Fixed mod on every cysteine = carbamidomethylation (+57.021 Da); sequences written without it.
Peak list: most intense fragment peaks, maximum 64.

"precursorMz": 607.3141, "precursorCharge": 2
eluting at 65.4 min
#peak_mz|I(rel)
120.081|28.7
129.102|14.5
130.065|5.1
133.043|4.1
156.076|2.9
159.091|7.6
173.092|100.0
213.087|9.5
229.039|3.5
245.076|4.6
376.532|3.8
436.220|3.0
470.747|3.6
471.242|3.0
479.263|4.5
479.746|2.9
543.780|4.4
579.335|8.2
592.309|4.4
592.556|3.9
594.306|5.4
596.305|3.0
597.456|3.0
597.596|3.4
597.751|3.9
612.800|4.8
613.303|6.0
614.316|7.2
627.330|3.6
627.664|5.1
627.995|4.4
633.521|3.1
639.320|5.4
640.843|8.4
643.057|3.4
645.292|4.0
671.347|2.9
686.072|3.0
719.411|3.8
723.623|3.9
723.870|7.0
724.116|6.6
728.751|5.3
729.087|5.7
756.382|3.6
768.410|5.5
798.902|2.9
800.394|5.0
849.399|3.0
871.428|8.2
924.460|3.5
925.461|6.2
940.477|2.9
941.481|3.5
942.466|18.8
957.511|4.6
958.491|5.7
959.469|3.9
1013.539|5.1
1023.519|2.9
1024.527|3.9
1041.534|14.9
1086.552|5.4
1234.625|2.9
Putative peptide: KDSPSVWAAVPG
Certainty: strong
Competing matches: none
Formula: C55H84N14O17 | Mass error: -0.2 ppm | Explained intensity: 41% | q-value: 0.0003 | From protein: Profilin-1 (PFN1, P07737) | Protein positions: 26-37
Peak assignments: 173.092 -> y2 | 942.466 -> b9 | 1041.534 -> b10 | 871.428 -> b8 | 159.091 -> Imm-W | 614.316 -> b6 | 768.410 -> y8-H2O | 1013.539 -> a10 | 800.394 -> b7 | 924.460 -> b9-H2O | 436.220 -> b8^2 | 596.305 -> b6-H2O | 1023.519 -> b10-H2O

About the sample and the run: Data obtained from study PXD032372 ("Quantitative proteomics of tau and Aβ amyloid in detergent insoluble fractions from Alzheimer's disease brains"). organism=Homo sapiens. The sample: material: frontal cortex; clinical group: Alzheimer's disease. The proteins were cleaved with Lys-N. Acquisition details: instrument Orbitrap Eclipse, fragmentation HCD.